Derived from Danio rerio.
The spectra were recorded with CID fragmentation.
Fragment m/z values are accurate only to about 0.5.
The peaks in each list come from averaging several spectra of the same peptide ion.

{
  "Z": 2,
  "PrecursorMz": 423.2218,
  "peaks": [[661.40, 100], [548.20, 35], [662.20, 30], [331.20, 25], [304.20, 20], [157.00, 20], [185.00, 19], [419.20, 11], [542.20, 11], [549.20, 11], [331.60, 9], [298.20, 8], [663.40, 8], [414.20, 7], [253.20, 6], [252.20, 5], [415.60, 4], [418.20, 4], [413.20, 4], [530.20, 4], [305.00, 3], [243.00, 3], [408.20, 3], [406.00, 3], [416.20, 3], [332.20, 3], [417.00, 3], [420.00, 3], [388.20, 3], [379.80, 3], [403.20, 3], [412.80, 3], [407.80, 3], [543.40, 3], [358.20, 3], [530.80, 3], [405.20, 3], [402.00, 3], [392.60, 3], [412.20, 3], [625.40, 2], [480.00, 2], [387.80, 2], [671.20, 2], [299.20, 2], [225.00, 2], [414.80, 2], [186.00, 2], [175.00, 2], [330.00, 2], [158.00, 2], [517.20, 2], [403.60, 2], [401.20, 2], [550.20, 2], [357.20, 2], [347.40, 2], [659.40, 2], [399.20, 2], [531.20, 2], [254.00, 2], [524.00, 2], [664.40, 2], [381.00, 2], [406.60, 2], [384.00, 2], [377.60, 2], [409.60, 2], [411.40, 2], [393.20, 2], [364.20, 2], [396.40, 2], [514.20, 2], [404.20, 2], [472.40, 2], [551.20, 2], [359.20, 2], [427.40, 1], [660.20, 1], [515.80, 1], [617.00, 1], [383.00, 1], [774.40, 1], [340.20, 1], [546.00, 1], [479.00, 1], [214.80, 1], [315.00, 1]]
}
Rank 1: ALLEDER
Assignment confidence: confident, 99%
Mods: none
Chemical formula: C35H60N10O14
Calculated monoisotopic mass: 844.4290 Da
Species: Danio rerio
Order not shown by the fragments: A1-L2, E6-R7
Interpreted peaks: 304.20 (y2), 419.20 (y3), 548.20 (y4), 661.40 (y5), 331.20 (y5(2+)), 185.00 (b2), 298.20 (b3), 542.20 (b5), 401.20 (y3-H2O), 530.20 (y4-H2O), 157.00 (y1-H2O or a2), 549.20 (y4+i)